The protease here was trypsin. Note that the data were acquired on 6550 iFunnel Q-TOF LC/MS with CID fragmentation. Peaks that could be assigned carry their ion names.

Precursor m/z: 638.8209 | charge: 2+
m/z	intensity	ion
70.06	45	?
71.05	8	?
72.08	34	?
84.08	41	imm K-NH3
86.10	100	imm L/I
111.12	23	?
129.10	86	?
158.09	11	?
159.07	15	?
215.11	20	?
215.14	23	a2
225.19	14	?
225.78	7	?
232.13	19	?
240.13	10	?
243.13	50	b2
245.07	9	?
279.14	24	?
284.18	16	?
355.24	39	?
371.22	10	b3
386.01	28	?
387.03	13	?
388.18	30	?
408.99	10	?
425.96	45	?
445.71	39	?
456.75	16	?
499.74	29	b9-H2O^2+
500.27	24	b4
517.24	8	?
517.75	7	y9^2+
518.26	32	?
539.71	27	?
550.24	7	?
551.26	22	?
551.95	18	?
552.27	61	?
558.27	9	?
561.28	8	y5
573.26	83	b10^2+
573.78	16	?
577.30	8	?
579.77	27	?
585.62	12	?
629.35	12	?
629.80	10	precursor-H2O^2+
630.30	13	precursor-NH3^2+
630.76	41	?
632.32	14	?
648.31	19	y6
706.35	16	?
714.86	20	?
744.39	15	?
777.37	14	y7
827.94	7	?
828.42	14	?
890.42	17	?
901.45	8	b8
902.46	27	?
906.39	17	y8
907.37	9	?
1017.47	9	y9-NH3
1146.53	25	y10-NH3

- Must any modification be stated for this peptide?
  None to report.

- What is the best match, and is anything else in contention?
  {"IEKEESGKDEL": "99%"}

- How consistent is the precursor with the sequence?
  m/z calculated: 638.8170. Resulting error: +6.1 ppm.

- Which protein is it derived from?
  Protein disulfide-isomerase (L484_013361, W9R743, Morus notabilis), residues 492 to 502.

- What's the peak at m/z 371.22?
  m/z 371.22: b3, the first 3 residues (IEK), charge 1+.